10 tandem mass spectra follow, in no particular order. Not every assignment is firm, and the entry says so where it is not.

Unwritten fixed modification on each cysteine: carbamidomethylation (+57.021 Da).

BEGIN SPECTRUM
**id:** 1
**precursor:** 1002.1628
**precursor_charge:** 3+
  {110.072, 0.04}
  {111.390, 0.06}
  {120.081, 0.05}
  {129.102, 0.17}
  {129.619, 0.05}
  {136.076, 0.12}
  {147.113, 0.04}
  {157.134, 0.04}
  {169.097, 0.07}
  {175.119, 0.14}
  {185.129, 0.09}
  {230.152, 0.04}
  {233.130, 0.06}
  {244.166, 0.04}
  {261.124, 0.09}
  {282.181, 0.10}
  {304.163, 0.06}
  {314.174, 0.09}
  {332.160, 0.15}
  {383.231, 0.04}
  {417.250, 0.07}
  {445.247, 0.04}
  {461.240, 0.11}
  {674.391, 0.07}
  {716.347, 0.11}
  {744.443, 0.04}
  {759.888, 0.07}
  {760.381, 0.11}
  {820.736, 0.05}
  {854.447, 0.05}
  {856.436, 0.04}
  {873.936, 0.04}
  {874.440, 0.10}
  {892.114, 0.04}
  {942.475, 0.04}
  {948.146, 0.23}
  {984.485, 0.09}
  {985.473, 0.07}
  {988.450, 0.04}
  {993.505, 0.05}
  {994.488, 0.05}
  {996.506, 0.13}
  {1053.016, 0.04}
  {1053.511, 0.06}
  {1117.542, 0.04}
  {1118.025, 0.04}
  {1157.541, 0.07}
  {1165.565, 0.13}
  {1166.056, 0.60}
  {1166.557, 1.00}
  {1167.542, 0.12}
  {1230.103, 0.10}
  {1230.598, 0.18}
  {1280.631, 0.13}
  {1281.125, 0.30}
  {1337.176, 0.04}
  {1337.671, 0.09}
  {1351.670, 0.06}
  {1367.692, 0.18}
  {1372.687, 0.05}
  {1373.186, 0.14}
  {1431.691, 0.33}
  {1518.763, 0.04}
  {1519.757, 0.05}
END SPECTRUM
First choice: YPALTKPEN[Deamidated]QDIDWTLLEGETREER, probability 0.40; else YPALTKPENQ[Deamidated]DIDWTLLEGETREER, probability 0.30
Positional isomers that this scan does not fully resolve.
What each peak is (best match): 1166.557 [y19²⁺ isotope], 1166.056 [y19²⁺], 1281.125 [y21²⁺ isotope], 1230.598 [y20²⁺ isotope], 332.160 [b3], 175.119 [y1], 1373.186 [y23²⁺ isotope], 1280.631 [y21²⁺], 136.076 [imm. Y], 282.181 [int. PAL], 1230.103 [y20²⁺], 261.124 [b2], 1337.671 [y22²⁺ isotope], 674.391 [b6], 1157.541 [y19-NH3²⁺], 417.250 [a4], 759.888 [y12²⁺], 1053.511 [y17²⁺ isotope], 233.130 [a2], 304.163 [y2], 1519.757 [y12 isotope], 1372.687 [y23²⁺], 445.247 [b4], 1053.016 [y17²⁺], 1518.763 [y12], 1337.176 [y22²⁺], 873.936 [y14²⁺], 988.450 [y8-NH3], 1117.542 [y18²⁺], 383.231 [int. PALT]

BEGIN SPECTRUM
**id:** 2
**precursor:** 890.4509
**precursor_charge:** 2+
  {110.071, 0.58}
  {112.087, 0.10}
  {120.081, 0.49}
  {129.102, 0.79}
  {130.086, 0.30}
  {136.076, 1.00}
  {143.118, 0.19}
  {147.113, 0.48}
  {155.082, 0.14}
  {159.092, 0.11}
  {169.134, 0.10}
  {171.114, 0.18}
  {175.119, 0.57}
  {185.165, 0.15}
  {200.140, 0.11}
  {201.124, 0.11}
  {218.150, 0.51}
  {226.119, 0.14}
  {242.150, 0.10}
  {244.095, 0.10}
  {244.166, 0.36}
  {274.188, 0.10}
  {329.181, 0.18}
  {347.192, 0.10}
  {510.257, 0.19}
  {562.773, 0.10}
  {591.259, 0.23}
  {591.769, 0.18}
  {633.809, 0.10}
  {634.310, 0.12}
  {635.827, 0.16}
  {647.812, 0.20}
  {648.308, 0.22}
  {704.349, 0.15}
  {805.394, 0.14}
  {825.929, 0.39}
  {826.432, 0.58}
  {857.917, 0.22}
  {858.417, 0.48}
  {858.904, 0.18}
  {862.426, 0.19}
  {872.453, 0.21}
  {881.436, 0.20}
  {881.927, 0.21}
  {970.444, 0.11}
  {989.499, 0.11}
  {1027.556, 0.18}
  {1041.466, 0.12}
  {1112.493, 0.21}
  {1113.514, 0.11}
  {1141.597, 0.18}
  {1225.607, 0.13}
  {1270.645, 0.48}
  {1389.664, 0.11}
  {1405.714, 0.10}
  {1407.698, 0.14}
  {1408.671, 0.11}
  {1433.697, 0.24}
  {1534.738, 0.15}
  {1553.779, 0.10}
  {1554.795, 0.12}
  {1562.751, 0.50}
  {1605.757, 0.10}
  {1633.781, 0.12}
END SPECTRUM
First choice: GLANSIRDSLNEYEAK, probability 0.99
Share of listed intensity explained: 48%
Order taken from the database: G1-L2, N4-L10
What each peak is: 136.076 [imm. Y], 129.102 [y1-H2O], 218.150 [y2], 1562.751 [b14], 147.113 [y1], 1270.645 [b12], 130.086 [y1-NH3], 1433.697 [b13], 881.927 [precursor-NH3²⁺], 881.436 [precursor-H2O²⁺], 143.118 [a2], 510.257 [y4], 1141.597 [b11], 171.114 [b2], 329.181 [y3-H2O], 1027.556 [b10], 635.827 [b12²⁺], 704.349 [y12-NH3²⁺], 805.394 [y14²⁺], 1633.781 [b15], 200.140 [y2-H2O], 201.124 [y2-NH3], 242.150 [b3], 347.192 [y3], 244.095 [int. NE], 1405.714 [a13], 112.087 [imm. R-NH3]

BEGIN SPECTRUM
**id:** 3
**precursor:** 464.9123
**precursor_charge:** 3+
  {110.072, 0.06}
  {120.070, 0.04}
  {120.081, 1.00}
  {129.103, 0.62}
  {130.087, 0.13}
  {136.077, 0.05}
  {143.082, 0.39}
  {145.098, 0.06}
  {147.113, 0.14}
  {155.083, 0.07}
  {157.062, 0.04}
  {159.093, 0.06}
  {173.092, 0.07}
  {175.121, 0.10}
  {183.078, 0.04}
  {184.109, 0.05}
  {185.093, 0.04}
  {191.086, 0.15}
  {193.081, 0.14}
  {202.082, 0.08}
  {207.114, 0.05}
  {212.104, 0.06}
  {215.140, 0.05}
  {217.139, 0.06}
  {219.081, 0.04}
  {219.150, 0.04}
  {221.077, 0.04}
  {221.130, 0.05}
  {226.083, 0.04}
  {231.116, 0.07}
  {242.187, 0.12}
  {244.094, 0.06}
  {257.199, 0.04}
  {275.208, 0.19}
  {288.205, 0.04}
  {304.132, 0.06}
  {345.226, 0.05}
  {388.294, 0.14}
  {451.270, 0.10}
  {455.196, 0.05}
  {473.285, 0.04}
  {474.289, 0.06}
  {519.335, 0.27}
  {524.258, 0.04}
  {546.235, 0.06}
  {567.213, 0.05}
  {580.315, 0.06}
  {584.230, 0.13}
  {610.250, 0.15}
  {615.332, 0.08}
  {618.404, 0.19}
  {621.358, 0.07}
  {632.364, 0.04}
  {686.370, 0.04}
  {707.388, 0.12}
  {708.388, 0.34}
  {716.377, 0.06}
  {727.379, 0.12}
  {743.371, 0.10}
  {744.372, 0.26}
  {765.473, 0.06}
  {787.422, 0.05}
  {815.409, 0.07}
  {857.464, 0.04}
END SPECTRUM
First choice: T[Dehydrated]TAENEFVMLKK, probability 0.35; else TT[Dehydrated]AENEFVMLKK, probability 0.35; else TTAE[Dehydrated]NEFVMLKK, probability 0.05; else TTAENE[Dehydrated]FVMLKK, probability 0.05
Positional isomers that this scan does not fully resolve.
What each peak is (best match): 120.081 [imm. F], 129.103 [y1-H2O], 519.335 [y4], 618.404 [y5], 275.208 [y2], 610.250 [b6-H2O], 388.294 [y3], 147.113 [y1], 130.087 [y1-NH3], 765.473 [y6], 257.199 [y2-H2O], 185.093 [b2]

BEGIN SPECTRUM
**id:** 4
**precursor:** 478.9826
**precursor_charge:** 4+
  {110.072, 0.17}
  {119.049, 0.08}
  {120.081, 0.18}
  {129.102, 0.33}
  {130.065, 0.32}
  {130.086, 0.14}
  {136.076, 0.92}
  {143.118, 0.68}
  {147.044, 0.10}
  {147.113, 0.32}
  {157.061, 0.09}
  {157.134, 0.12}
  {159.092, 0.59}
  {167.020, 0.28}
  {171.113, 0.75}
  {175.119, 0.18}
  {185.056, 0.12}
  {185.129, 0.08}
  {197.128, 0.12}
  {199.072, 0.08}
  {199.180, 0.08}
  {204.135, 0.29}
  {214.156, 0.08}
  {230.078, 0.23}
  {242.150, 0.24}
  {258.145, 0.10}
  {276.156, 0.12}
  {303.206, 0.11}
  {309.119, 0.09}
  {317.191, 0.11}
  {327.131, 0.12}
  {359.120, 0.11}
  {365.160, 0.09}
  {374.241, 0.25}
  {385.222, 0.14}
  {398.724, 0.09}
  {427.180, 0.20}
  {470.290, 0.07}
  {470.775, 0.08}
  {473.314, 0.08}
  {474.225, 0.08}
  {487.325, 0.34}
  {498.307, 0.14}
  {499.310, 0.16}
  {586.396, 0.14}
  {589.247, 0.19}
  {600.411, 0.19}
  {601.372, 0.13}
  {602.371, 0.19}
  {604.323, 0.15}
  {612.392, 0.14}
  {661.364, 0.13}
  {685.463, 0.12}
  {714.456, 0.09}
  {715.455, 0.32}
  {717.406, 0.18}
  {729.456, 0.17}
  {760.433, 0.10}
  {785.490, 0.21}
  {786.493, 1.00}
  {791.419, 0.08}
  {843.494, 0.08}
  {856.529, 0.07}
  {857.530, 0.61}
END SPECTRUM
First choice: unassigned

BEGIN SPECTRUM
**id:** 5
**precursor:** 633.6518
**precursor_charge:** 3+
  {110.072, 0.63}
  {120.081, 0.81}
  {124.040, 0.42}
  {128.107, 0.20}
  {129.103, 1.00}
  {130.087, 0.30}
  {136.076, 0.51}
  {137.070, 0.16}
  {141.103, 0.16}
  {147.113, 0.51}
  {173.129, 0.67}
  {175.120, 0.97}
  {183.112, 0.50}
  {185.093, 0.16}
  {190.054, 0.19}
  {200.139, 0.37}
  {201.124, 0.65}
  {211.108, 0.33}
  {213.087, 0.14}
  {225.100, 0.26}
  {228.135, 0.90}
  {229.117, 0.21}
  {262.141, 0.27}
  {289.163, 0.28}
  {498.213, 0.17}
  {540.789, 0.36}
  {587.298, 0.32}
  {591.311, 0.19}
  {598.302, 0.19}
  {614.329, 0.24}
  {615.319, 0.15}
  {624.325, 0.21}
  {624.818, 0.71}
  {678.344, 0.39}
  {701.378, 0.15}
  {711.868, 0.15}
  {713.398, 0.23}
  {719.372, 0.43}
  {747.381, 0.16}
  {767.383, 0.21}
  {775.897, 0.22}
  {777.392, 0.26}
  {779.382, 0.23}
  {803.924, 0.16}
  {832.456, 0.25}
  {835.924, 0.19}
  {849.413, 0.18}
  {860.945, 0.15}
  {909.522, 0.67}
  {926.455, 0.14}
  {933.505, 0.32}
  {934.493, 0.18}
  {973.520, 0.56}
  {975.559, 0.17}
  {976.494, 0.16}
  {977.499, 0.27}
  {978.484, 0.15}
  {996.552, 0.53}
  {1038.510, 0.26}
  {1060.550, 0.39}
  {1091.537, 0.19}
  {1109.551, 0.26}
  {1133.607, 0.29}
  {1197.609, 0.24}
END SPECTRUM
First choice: LN[Deamidated]LSCIHSPVVNELM[Oxidation]R, probability 0.45; else LNLSCIHSPVVNELM[Oxidation]R with an M+1 precursor, probability 0.35
A deamidated peptide is hard to tell from a heavier isotope of the unmodified one.
What each peak is (best match): 175.120 [y1], 909.522 [y8-CH4SO], 201.124 [a2], 110.072 [imm. H], 973.520 [y8], 996.552 [y9-CH4SO], 1060.550 [y9], 211.108 [b2-H2O], 1133.607 [y10-CH4SO], 777.392 [y6], 1197.609 [y10], 614.329 [y5-CH4SO], 779.382 [y13²⁺], 713.398 [y6-CH4SO], 229.117 [b2], 835.924 [y14²⁺], 498.213 [int. SCIH], 747.381 [y13-CH4SO²⁺], 803.924 [y14-CH4SO²⁺]

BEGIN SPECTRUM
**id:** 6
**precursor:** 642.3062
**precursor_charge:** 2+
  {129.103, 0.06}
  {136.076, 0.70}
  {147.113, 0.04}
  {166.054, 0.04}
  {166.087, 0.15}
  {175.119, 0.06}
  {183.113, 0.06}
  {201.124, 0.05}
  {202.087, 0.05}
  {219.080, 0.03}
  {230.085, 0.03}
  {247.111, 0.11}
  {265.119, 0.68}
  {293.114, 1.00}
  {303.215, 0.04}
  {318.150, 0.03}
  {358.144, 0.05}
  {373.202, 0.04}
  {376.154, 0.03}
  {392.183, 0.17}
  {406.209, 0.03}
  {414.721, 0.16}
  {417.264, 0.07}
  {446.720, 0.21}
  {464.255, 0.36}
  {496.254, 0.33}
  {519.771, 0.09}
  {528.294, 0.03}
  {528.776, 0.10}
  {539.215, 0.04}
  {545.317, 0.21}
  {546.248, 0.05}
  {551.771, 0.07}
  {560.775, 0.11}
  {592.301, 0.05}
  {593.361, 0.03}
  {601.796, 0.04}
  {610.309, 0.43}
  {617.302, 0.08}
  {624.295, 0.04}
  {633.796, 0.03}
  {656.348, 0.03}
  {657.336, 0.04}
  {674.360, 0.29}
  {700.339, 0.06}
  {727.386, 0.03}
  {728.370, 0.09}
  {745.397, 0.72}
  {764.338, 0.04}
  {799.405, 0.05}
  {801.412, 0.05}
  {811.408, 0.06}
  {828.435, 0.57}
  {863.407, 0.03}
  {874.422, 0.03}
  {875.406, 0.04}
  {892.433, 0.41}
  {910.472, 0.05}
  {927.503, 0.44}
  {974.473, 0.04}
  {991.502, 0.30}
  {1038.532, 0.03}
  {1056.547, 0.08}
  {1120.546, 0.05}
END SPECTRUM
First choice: YEVM[Oxidation]AEQNRK, probability 0.99
Share of listed intensity explained: 86%
Order taken from the database: Q7-N8
What each peak is: 293.114 [b2], 745.397 [y6], 136.076 [imm. Y], 265.119 [a2], 828.435 [y7-CH4SO], 927.503 [y8-CH4SO], 610.309 [precursor-CH4SO²⁺], 892.433 [y7], 464.255 [y8-CH4SO²⁺], 496.254 [y8²⁺], 991.502 [y8], 674.360 [y5], 545.317 [y4], 446.720 [y7²⁺], 392.183 [b3], 414.721 [y7-CH4SO²⁺], 247.111 [int. VM[Oxidation]], 560.775 [y9²⁺], 528.776 [y9-CH4SO²⁺], 728.370 [y6-NH3], 1056.547 [y9-CH4SO], 551.771 [y9-H2O²⁺], 129.103 [y1-H2O], 358.144 [int. EVM[Oxidation]-H2O], 1120.546 [y9], 875.406 [y7-NH3], 539.215 [b4], 657.336 [y5-NH3], 373.202 [y6²⁺], 147.113 [y1], 303.215 [y2], 974.473 [y8-NH3], 528.294 [y4-NH3], 633.796 [precursor-NH3²⁺], 219.080 [int. M[Oxidation]A], 727.386 [y6-H2O], 376.154 [int. EVM[Oxidation]], 874.422 [y7-H2O], 318.150 [int. VM[Oxidation]A], 656.348 [y5-H2O]

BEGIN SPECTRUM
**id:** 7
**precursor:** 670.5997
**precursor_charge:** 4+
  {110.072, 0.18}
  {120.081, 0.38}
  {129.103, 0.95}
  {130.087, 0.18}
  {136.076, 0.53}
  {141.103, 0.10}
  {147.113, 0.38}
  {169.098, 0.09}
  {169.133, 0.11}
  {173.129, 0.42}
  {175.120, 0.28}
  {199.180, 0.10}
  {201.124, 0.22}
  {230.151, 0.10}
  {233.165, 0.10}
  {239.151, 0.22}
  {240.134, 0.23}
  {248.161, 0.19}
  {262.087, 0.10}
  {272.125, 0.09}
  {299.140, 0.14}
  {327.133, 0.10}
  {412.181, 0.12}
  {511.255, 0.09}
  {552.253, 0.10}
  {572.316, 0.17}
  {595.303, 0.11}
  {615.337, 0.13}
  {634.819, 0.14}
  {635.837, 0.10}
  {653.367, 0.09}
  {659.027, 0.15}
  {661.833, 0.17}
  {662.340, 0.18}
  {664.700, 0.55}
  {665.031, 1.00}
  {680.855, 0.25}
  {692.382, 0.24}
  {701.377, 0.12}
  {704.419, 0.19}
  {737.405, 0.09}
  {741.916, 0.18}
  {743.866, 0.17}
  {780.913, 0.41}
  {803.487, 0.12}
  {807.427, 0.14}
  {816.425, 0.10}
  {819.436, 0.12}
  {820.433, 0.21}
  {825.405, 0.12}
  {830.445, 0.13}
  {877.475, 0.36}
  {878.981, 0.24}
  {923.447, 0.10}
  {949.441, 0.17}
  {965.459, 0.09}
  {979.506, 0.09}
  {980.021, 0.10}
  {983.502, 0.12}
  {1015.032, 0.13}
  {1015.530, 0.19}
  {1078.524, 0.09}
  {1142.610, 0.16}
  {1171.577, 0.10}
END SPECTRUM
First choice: KN[Deamidated]GNHVANSPVSIMVVQSEIGDARR, probability 0.70; else KNGN[Deamidated]HVANSPVSIMVVQSEIGDARR, probability 0.15
Positional isomers that this scan does not fully resolve.
What each peak is (best match): 780.913 [y14²⁺], 175.120 [y1], 680.855 [y12²⁺], 878.981 [y16²⁺], 1015.530 [y19²⁺ isotope], 110.072 [imm. H], 1015.032 [y19²⁺], 830.445 [y15²⁺], 615.337 [y11²⁺], 552.253 [b5], 816.425 [y7], 923.447 [b9], 737.405 [y13²⁺], 979.506 [y18²⁺]

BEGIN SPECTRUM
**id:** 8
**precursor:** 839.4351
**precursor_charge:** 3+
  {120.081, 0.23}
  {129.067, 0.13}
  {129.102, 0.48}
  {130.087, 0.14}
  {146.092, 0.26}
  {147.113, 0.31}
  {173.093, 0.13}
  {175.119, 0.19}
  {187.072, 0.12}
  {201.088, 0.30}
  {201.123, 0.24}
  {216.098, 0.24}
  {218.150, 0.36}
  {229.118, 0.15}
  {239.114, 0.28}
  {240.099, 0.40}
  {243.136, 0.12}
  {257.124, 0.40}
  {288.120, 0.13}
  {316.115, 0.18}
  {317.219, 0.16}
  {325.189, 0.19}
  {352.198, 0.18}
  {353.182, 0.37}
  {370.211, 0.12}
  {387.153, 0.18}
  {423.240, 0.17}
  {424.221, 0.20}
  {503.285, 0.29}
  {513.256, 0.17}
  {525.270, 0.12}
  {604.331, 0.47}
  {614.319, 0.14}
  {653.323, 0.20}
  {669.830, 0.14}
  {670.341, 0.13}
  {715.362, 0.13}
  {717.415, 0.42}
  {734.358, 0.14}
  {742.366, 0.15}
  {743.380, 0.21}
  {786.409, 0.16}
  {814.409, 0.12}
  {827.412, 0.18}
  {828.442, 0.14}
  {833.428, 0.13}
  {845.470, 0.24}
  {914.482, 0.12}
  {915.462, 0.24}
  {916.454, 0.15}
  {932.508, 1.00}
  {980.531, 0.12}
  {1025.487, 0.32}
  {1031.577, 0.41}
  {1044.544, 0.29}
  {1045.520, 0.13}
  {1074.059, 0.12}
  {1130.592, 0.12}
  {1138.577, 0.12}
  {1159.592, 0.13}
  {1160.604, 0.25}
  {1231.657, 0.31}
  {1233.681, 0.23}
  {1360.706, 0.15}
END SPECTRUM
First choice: QQIATEKQDLEAEVSQLTGEVAK with an M+1 precursor, probability 0.70; else QQIATEKQ[Deamidated]DLEAEVSQLTGEVAK, probability 0.20
A deamidated peptide is hard to tell from a heavier isotope of the unmodified one.
What each peak is (best match): 932.508 [y9], 129.102 [y1-H2O], 604.331 [y6], 717.415 [y7], 1031.577 [y10], 257.124 [b2], 240.099 [b2-NH3], 353.182 [b3-NH3], 218.150 [y2], 1025.487 [b9-NH3], 147.113 [y1], 1231.657 [y12], 201.088 [int. EA], 503.285 [y5], 239.114 [b2-H2O], 1160.604 [y11], 845.470 [y8], 216.098 [int. SQ], 201.123 [y2-NH3], 424.221 [b4-NH3], 653.323 [b6-H2O], 827.412 [b15-NH3²⁺], 352.198 [b3-H2O], 513.256 [b9-NH3²⁺], 423.240 [y8²⁺], 317.219 [y3], 229.118 [int. DL], 1360.706 [y13], 130.087 [y1-NH3], 669.830 [b12-NH3²⁺], 734.358 [b13-NH3²⁺], 828.442 [y8-NH3], 833.428 [precursor-NH3³⁺], 288.120 [int. TGE], 173.093 [int. AT], 525.270 [b5-NH3], 243.136 [y5-H2O²⁺], 187.072 [int. GE], 370.211 [b3], 1138.577 [b10-NH3]

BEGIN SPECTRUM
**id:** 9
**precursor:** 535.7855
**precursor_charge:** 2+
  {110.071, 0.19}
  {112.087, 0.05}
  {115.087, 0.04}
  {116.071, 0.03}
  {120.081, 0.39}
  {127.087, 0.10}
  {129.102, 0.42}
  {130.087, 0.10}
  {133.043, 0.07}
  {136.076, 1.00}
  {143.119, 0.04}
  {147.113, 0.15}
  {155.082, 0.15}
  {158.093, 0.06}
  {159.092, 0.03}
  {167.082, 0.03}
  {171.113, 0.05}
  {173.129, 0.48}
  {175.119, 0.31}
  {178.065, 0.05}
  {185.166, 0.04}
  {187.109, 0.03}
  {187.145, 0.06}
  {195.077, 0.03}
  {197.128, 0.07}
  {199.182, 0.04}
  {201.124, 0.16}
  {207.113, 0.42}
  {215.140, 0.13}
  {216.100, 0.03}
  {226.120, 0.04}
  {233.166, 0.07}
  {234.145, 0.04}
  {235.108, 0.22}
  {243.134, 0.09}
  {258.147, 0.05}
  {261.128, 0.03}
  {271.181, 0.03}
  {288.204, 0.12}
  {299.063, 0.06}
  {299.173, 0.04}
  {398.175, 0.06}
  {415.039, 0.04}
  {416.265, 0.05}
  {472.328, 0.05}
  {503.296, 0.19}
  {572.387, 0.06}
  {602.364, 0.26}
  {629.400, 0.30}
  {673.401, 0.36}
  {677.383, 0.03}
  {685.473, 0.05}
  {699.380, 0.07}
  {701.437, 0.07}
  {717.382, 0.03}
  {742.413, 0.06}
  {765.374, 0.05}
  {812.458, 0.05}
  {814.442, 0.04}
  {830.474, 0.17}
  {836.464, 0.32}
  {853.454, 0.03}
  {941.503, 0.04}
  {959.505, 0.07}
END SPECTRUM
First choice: AYYAVSQLR, probability 0.99
Share of listed intensity explained: 45%
Order taken from the database: A1-Y2
What each peak is: 136.076 [imm. Y], 207.113 [a2], 673.401 [y6], 836.464 [y7], 175.119 [y1], 602.364 [y5], 235.108 [b2], 503.296 [y4], 288.204 [y2], 158.093 [y1-NH3], 398.175 [b3], 416.265 [y3], 112.087 [imm. R-NH3], 258.147 [int. AVS], 171.113 [int. AV], 143.119 [int. AV-CO], 216.100 [int. SQ], 187.109 [int. VS]

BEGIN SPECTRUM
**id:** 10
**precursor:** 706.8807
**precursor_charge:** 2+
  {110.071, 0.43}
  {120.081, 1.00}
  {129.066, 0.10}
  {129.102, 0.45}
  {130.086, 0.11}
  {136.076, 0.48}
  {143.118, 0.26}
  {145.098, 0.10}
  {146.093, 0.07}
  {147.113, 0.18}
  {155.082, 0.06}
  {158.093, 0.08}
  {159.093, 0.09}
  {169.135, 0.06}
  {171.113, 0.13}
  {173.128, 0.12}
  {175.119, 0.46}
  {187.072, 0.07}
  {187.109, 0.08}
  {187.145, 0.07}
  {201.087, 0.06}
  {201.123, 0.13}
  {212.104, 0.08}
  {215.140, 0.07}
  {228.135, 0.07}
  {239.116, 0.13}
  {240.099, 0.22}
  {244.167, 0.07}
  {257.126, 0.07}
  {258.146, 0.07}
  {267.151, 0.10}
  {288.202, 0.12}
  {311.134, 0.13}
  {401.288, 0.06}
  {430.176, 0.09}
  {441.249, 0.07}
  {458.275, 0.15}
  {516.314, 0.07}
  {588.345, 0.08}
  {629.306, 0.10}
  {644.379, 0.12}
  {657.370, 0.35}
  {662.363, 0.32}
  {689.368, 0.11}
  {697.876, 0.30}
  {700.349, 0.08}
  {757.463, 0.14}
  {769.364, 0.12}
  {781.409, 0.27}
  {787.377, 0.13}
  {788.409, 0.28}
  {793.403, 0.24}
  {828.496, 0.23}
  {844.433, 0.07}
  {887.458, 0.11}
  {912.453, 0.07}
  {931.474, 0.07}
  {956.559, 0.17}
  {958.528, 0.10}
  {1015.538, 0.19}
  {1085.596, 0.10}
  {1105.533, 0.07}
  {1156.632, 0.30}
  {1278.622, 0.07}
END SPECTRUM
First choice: QQAEQALQDILR, probability 0.99
Share of listed intensity explained: 27%
Order taken from the database: none
What each peak is: 175.119 [y1], 697.876 [precursor-H2O²⁺], 1156.632 [y10], 828.496 [y7], 240.099 [b2-NH3], 956.559 [y8], 757.463 [y6], 239.116 [b2-H2O], 311.134 [b3-NH3], 644.379 [y5], 288.202 [y2], 1085.596 [y9], 158.093 [y1-NH3], 257.126 [b2], 516.314 [y4], 441.249 [int. QALQ], 401.288 [y3]

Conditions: The sample was prepared from Homo sapiens. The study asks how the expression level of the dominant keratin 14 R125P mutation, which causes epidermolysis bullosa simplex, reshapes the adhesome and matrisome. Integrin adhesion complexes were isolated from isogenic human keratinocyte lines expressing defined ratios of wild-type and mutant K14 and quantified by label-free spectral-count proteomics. Cleaved with trypsin. Note that the instrument was Q Exactive HF.